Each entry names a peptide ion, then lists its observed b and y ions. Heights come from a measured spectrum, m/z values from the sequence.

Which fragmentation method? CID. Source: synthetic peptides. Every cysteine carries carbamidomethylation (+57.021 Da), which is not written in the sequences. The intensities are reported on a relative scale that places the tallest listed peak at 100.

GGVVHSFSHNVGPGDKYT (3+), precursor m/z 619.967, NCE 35
214.119: 9 (b3),
269.143: 1 (b6++),
283.129: 12 (y2),
292.140: 1 (y5++),
313.187: 5 (b4),
340.666: 7 (y6++),
369.177: 2 (y7++),
386.193: 1 (b8++),
411.224: 6 (y3),
450.246: 15 (b5),
454.722: 31 (b9++),
475.733: 2 (y9++),
511.744: 85 (b10++),
526.251: 4 (y4),
537.278: 11 (b6),
544.262: 9 (y10++),
561.278: 100 (b11++),
583.272: 9 (y5),
587.778: 14 (y11++),
589.789: 53 (b12++),
638.315: 5 (b13++),
661.312: 6 (y12++),
666.826: 11 (b14++),
680.325: 39 (y6),
684.346: 5 (b7),
704.828: 26 (y13++),
724.339: 40 (b15++),
737.346: 96 (y7),
771.378: 7 (b8),
773.358: 70 (y14++),
788.387: 63 (b16++),
822.892: 17 (y15++),
836.415: 96 (y8),
869.918: 30 (b17++),
872.426: 2 (y16++),
900.937: 1 (y17++),
908.437: 11 (b9),
950.458: 12 (y9),
1022.480: 3 (b10),
1087.517: 1 (y10),
1121.549: 6 (b11),
1174.549: 1 (y11),
1178.570: 4 (b12),
1275.623: 1 (b13),
1321.617: 1 (y12),
1332.644: 1 (b14),
1408.649: 1 (y13),
1447.671: 1 (b15)

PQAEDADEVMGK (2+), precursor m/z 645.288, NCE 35
204.134: 5 (y2),
226.119: 20 (b2),
297.156: 9 (b3),
335.175: 10 (y3),
339.660: 1 (y6++),
375.179: 1 (y7++),
426.198: 10 (b4),
434.243: 10 (y4),
497.213: 1 (y9++),
541.225: 18 (b5),
563.286: 16 (y5),
596.761: 5 (y11++),
612.262: 2 (b6),
678.313: 8 (y6),
727.289: 12 (b7),
749.350: 27 (y7),
856.332: 5 (b8),
864.377: 25 (y8),
955.400: 7 (b9),
993.419: 24 (y9),
1064.456: 100 (y10),
1086.441: 7 (b10),
1143.462: 3 (b11),
1192.515: 5 (y11)

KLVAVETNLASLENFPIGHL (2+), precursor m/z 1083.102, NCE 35
326.182: 5 (y3),
341.255: 2 (b3),
412.292: 7 (b4),
439.266: 3 (y4),
511.360: 21 (b5),
520.311: 1 (b10++),
536.319: 69 (y5),
599.317: 1 (y11++),
620.369: 1 (b12++),
640.403: 15 (b6),
655.859: 1 (y12++),
683.388: 30 (y6),
712.880: 1 (y13++),
741.451: 11 (b7),
763.404: 2 (y14++),
797.430: 33 (y7),
815.446: 3 (b15++),
827.925: 3 (y15++),
855.493: 14 (b8),
877.460: 2 (y16++),
920.514: 1 (b17++),
926.473: 47 (y8),
949.025: 1 (b18++),
962.512: 2 (y18++),
968.578: 49 (b9),
1017.555: 75 (b19++),
1019.054: 5 (y19++),
1039.557: 87 (y9),
1039.615: 87 (b10),
1126.589: 100 (y10),
1126.647: 100 (b11),
1197.626: 87 (y11),
1239.731: 33 (b12),
1310.710: 29 (y12),
1368.773: 25 (b13),
1424.753: 27 (y13),
1482.816: 19 (b14),
1525.801: 42 (y14),
1629.885: 69 (b15),
1654.844: 38 (y15),
1726.937: 2 (b16),
1753.912: 16 (y16),
1824.949: 17 (y17),
1840.021: 16 (b17),
1897.043: 8 (b18),
1924.017: 5 (y18)

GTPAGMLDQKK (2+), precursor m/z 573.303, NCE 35
256.129: 1 (b3),
275.208: 1 (y2),
327.166: 1 (b4),
384.188: 1 (b5),
403.266: 4 (y3),
410.223: 1 (y7++),
445.742: 1 (y8++),
494.268: 100 (y9++),
500.250: 1 (b10++),
515.228: 1 (b6),
518.293: 3 (y4),
544.792: 1 (y10++),
628.312: 1 (b7),
631.377: 3 (y5),
743.339: 2 (b8),
762.418: 2 (y6),
819.439: 7 (y7),
871.398: 1 (b9),
890.476: 2 (y8),
987.529: 5 (y9),
999.493: 1 (b10)

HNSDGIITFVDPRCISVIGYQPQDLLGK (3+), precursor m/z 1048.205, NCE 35
317.218: 1 (y3),
337.198: 1 (y6++),
339.141: 1 (b3),
369.182: 1 (b7++),
430.302: 4 (y4),
454.168: 4 (b4),
493.241: 1 (b9++),
511.190: 1 (b5),
531.285: 1 (y9++),
545.329: 1 (y5),
559.796: 1 (y10++),
600.288: 1 (b11++),
616.338: 1 (y11++),
624.274: 5 (b6),
648.815: 1 (b12++),
665.872: 1 (y12++),
673.388: 1 (y6),
709.388: 1 (y13++),
737.358: 6 (b7),
770.441: 10 (y7),
806.880: 1 (b14++),
838.405: 3 (b8),
845.945: 1 (y15++),
863.422: 3 (b15++),
898.499: 3 (y8),
906.939: 1 (b16++),
956.473: 3 (b17++),
985.474: 4 (b9),
1013.015: 8 (b18++),
1030.036: 4 (y18++),
1041.526: 1 (b19++),
1061.563: 2 (y9),
1079.570: 2 (y19++),
1084.542: 5 (b10),
1118.584: 7 (y10),
1199.569: 100 (b11),
1231.668: 4 (y11),
1235.613: 2 (b22++),
1296.622: 1 (b12),
1316.712: 2 (y23++),
1330.737: 1 (y12),
1357.156: 2 (b24++),
1417.769: 2 (y13),
1530.853: 1 (y14),
1612.754: 1 (b14),
1690.883: 1 (y15),
1725.838: 1 (b15),
1911.938: 1 (b17),
1944.037: 4 (y17)

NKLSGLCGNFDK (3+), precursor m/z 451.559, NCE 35
147.113: 3 (y1),
205.108: 1 (y3++),
222.134: 1 (b4++),
243.145: 7 (b2),
250.645: 1 (b5++),
262.129: 5 (y4++),
262.140: 5 (y2),
290.640: 3 (y5++),
307.187: 24 (b6++),
356.229: 7 (b3),
370.655: 100 (y6++),
387.202: 66 (b7++),
409.208: 7 (y3),
415.713: 7 (b8++),
427.197: 6 (y7++),
443.261: 14 (b4),
472.735: 3 (b9++),
499.224: 12 (y9++),
500.283: 30 (b5),
523.251: 8 (y4),
546.269: 6 (b10++),
555.766: 20 (y10++),
580.273: 92 (y5),
603.782: 8 (b11++),
613.367: 47 (b6),
619.814: 8 (y11++),
740.303: 56 (y6),
773.397: 3 (b7),
830.419: 1 (b8),
853.387: 1 (y7),
910.409: 1 (y8),
997.441: 1 (y9),
1091.530: 1 (b10)

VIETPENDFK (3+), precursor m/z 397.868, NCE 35
147.113: 4 (y1),
205.108: 1 (y3++),
213.160: 5 (b2),
262.129: 15 (y4++),
294.181: 28 (y2),
326.650: 100 (y5++),
342.202: 1 (b3),
375.177: 4 (y6++),
409.208: 10 (y3),
425.701: 1 (y7++),
443.250: 1 (b4),
490.222: 1 (y8++),
523.251: 65 (y4),
540.303: 1 (b5),
546.764: 1 (y9++),
652.294: 12 (y5),
669.345: 1 (b6),
749.346: 1 (y6),
783.388: 1 (b7)

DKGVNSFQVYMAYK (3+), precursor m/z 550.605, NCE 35
191.110: 1 (y3++),
244.129: 7 (b2),
301.151: 6 (b3),
310.176: 14 (y2),
338.162: 13 (y5++),
374.685: 28 (b7++),
381.213: 19 (y3),
387.696: 22 (y6++),
400.219: 27 (b4),
438.714: 45 (b8++),
451.726: 43 (y7++),
488.248: 52 (b9++),
512.254: 48 (y4),
514.262: 17 (b5),
525.260: 21 (y8++),
568.776: 7 (y9++),
569.780: 11 (b10++),
601.294: 36 (b6),
625.797: 47 (y10++),
635.300: 8 (b11++),
670.819: 21 (b12++),
675.317: 100 (y5),
675.332: 100 (y11++),
703.842: 15 (y12++),
748.362: 30 (b7),
752.350: 27 (b13++),
774.385: 82 (y6),
876.421: 21 (b8),
902.444: 84 (y7),
975.489: 6 (b9),
1049.512: 1 (y8),
1136.544: 1 (y9),
1138.553: 1 (b10),
1340.630: 1 (b12)

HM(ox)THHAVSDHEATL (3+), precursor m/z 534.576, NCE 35
233.150: 23 (y2),
285.102: 11 (b2),
304.187: 7 (y3),
330.637: 45 (b5++),
343.161: 5 (y6++),
366.156: 100 (b6++),
386.149: 5 (b3),
436.211: 31 (y8++),
459.206: 14 (b8++),
471.730: 30 (y9++),
523.208: 83 (b4),
540.259: 2 (y10++),
570.288: 7 (y5),
585.249: 31 (b10++),
649.770: 64 (b11++),
659.313: 14 (y12++),
660.267: 15 (b5),
731.304: 2 (b6),
732.830: 4 (y13++),
772.347: 22 (y7),
830.373: 2 (b7),
871.416: 41 (y8),
917.405: 1 (b8),
942.453: 18 (y9),
1032.432: 3 (b9),
1079.512: 2 (y10)

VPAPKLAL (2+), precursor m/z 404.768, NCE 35
132.102: 1 (y1),
197.128: 5 (b2),
203.139: 1 (y2),
247.160: 1 (b5++),
268.166: 3 (b3),
271.189: 1 (y5++),
303.702: 1 (b6++),
306.708: 3 (y6++),
316.223: 1 (y3),
339.221: 2 (b7++),
355.234: 100 (y7++),
365.218: 1 (b4),
444.318: 1 (y4),
493.313: 1 (b5),
541.371: 13 (y5),
606.397: 1 (b6),
612.408: 16 (y6),
677.434: 3 (b7),
709.461: 7 (y7)

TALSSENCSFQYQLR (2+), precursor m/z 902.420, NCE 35
286.176: 3 (b3),
288.203: 14 (y2),
373.208: 6 (b4),
416.262: 40 (y3),
460.240: 2 (b5),
471.246: 1 (y7++),
551.261: 1 (y8++),
579.325: 100 (y4),
589.283: 6 (b6),
608.282: 4 (y9++),
672.804: 2 (y10++),
703.326: 8 (b7),
707.383: 75 (y5),
716.320: 8 (y11++),
759.836: 27 (y12++),
816.378: 86 (y13++),
851.896: 1 (y14++),
854.452: 38 (y6),
863.356: 16 (b8),
941.484: 64 (y7),
950.388: 5 (b9),
1097.457: 12 (b10),
1101.515: 47 (y8),
1215.557: 66 (y9),
1225.515: 30 (b11),
1344.600: 24 (y10),
1388.579: 21 (b12),
1431.632: 29 (y11),
1516.637: 14 (b13),
1518.664: 21 (y12),
1629.721: 13 (b14),
1631.748: 4 (y13)